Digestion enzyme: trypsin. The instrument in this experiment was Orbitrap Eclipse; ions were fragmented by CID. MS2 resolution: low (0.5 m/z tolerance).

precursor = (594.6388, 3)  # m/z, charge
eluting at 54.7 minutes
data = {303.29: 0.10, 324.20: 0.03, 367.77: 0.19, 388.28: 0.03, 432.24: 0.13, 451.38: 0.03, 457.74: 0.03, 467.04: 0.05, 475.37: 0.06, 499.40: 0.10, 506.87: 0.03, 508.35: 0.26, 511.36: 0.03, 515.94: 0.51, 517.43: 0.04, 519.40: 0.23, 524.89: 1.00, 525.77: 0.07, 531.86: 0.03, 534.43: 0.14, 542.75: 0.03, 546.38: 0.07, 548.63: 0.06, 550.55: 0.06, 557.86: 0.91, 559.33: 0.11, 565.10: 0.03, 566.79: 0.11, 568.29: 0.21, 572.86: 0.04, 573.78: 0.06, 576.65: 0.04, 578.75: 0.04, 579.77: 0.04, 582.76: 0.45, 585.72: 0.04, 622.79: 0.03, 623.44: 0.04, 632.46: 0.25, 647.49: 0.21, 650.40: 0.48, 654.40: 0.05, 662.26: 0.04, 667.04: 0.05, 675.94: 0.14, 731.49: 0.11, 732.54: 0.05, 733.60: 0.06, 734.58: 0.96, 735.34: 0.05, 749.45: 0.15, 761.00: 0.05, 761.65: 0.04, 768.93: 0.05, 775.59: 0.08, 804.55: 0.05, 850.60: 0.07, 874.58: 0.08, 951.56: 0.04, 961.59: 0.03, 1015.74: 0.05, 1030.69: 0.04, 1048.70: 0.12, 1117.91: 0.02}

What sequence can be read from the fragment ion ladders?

The precursor, m/z 594.6388 with charge state 3+, has neutral mass 1780.895 Da.

Beginning at water plus a proton (19.018), read the y ions from the C-terminus:
y? 303.29: +284.27 = a gap consistent with F + H, or H + M(+15.99), or Q + R
y? 432.24: +128.95 = E
y? 519.40: +87.16 = S
y? 650.40: +131.00 = M
y? 749.45: +99.05 = V
y? 850.60: +101.15 = T
y? 951.56: +100.96 = T
y? 1048.70: +97.14 = P
Final y -> MH+: 733.20 = an unresolved gap

For the b series, read from the N-terminus and start from a proton (1.007):
b2 534.43: +533.42 = a gap consistent with D + N, or Q + T, after taking off the terminal +304.21
b3 647.49: +113.06 = L/I
b4 734.58: +87.09 = S

Together the steps give (533.42 Da)LSPTTVMSE(284.27 Da), with each open stretch written as its mass. Leu and Ile weigh the same, so both are written L.

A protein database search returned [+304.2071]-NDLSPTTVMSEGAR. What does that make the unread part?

[+304.2071]-ND weighs 533.277, for the gap of 533.42.
GAR weighs 284.160, for the gap of 284.27.
Peptide mass: 1780.895 Da (calculated).

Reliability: confident, 99%
Interpreted peaks: 303.29 is y3, 432.24 is y4, 519.40 is y5, 650.40 is y6, 749.45 is y7, 850.60 is y8, 951.56 is y9, 1048.70 is y10, 524.89 is y10++, 568.29 is y11++, 534.43 is b2, 647.49 is b3, 734.58 is b4, 566.79 is b8++, 675.94 is b10++, 804.55 is b13++, 515.94 is y10-H2O++, 508.35 is b7-H2O++, 557.86 is b8-H2O++, 632.46 is b9++ or y6-H2O, 731.49 is b11-H2O++ or y7-H2O